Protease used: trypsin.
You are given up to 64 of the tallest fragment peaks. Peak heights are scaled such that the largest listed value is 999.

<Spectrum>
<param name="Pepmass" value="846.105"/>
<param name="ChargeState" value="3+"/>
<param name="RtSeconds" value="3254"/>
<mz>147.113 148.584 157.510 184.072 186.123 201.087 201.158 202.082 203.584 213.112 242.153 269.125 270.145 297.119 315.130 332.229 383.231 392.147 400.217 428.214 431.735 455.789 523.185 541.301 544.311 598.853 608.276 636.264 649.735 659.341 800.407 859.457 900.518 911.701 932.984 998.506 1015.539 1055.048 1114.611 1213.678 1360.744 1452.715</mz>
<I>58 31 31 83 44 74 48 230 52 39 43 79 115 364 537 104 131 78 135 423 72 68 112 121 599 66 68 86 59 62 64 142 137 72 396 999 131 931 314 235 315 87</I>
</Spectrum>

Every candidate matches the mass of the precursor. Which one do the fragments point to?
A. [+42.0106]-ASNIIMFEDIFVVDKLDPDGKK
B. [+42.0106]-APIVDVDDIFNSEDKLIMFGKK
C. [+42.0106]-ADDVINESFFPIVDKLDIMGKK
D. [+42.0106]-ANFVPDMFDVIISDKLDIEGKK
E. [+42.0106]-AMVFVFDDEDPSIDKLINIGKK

Candidate A: [+42.0106]-ASNIIMFEDIFVVDKLDPDGKK. Matched b and y ion counts: 17 for A, 2 for B, 2 for C, 2 for D and 2 for E.

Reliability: secure
Matched peaks: 147.113 (y1); 184.072 (internal SN-H2O); 186.123 (internal GK); 201.087 (b2); 202.082 (internal SN); 297.119 (b3-H2O); 315.130 (b3); 332.229 (y3); 392.147 (internal FED); 400.217 (a4); 428.214 (b4); 523.185 (internal MFED); 541.301 (b5); 544.311 (y5); 659.341 (y6); 859.457 (y15(2+)); 900.518 (y8); 932.984 (y16(2+)); 998.506 (y17(2+)); 1015.539 (y9); 1055.048 (y18(2+)); 1114.611 (y10); 1213.678 (y11); 1360.744 (y12)